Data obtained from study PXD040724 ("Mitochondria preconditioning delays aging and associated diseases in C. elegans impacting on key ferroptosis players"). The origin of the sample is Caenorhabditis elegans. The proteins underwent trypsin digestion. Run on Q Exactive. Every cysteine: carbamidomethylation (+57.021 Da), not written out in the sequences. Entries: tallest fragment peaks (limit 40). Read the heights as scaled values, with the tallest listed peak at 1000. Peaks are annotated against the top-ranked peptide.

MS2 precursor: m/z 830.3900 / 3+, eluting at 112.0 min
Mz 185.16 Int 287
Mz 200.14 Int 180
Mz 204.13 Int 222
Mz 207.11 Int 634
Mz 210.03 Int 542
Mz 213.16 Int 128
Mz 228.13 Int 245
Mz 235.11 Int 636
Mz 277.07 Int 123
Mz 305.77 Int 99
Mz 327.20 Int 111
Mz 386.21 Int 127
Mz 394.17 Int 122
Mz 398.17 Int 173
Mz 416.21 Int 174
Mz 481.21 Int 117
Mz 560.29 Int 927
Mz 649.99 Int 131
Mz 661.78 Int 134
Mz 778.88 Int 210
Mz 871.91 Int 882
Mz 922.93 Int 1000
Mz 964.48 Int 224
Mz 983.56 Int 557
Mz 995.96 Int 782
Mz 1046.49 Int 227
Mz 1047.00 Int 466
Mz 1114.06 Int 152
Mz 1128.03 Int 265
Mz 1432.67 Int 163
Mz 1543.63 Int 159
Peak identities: y2 +GK 204.13, y5 +PCV 560.29, y8 +KFE 964.48, y14(2+) 778.88, y16(2+) +GE 871.91, y18(2+) +FT 995.96, y19(2+) +T 1046.49, y20(2+) +Y 1128.03, b2 +YA 235.11, b3 +Y 398.17, b4-18 481.21, a2 207.11, y19(2+) iso1 1047.00
Match: YAYTFTGEGSDAVYKFEPCVGK
Reliability: 0.90
Close rivals: none in contention
PTMs: only the fixed ones
Molecular formula: C114H161N25O36S
Precursor mass error: +9.0 ppm
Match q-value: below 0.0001
Species: Caenorhabditis elegans
Precursor neutral mass: 2488.148 Da